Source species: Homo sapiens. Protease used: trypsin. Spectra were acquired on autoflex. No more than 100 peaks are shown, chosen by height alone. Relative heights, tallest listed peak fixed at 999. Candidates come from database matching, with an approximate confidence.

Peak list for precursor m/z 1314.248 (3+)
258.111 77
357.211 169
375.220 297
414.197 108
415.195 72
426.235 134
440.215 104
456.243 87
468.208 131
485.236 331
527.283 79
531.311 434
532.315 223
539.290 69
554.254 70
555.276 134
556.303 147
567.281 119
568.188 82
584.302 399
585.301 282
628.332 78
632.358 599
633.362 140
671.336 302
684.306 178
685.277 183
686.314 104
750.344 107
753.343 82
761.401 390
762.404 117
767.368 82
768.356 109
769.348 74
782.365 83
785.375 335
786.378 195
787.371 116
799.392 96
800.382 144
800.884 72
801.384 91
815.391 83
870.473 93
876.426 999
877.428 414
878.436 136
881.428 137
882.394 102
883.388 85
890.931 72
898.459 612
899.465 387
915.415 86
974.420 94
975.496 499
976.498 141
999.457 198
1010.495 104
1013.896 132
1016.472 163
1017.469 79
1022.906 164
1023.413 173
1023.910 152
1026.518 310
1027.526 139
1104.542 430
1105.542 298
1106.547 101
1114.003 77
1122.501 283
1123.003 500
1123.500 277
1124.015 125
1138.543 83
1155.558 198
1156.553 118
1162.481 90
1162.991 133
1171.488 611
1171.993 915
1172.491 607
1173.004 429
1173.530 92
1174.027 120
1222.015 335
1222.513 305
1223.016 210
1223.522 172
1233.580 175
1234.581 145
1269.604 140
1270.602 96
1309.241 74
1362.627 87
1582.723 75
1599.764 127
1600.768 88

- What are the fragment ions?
  876.426 (y8), 1171.993 (y20(2+) iso1), 898.459 (b9), 1171.488 (y20(2+)), 1172.491 (y20(2+) iso2), 632.358 (y6), 1123.003 (y20-H3PO4(2+) iso1), 975.496 (y9), 531.311 (y5), 1104.542 (y10), 877.428 (y8 iso1), 584.302 (b6), 761.401 (y7), 899.465 (b9 iso1), 1222.015 (y21(2+)), 785.375 (b8), 485.236 (b5), 1026.518 (b10), 1222.513 (y21(2+) iso1), 671.336 (b7), 1105.542 (y10 iso1), 375.220 (y3), 1122.501 (y20-H3PO4(2+)), 585.301 (b6 iso1), 1123.500 (y20-H3PO4(2+) iso2), 532.315 (y5 iso1), 1223.016 (y21(2+) iso2), 1155.558 (b11), 786.378 (b8 iso1), 1233.580 (y11), 1023.413 (y17(2+) iso1), 1223.522 (y21(2+) iso3), 357.211 (y3-H2O), 1022.906 (y17(2+)), 1023.910 (y17(2+) iso2), 556.303 (a6), 1234.581 (y11 iso1), 976.498 (y9 iso1), 1269.604 (b12), 633.362 (y6 iso1), 1027.526 (b10 iso1), 881.428 (b9-NH3), 878.436 (y8 iso2), 426.235 (PTVQ internal), 555.276 (PTVQE internal), 1162.991 (y20-H2O(2+) iso1), 1013.896 (y17-H2O(2+)), 468.208 (b5-NH3), 1599.764 (b15), 1156.553 (b11 iso1), 762.404 (y7 iso1), 768.356 (b8-NH3), 414.197 (b4), 1106.547 (y10 iso2), 1270.602 (b12 iso1), 1162.481 (y20-H2O(2+)), 1600.768 (b15 iso1), 1362.627 (y12), 1138.543 (b11-NH3), 767.368 (b8-H2O), 1582.723 (b15-NH3)

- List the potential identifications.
  VQGEAVSNIQENTQTPTVQEES(+79.97)EEEEVDETGVEVK
Confidence in the match: 98%

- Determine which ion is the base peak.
  At m/z 876.426 the ion is y8, which denotes the last 8 residues (DETGVEVK), charge 1+.

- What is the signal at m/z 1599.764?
  What appears at m/z 1599.764 is b15, namely the first 15 residues (VQGEAVSNIQENTQT), charge 1+.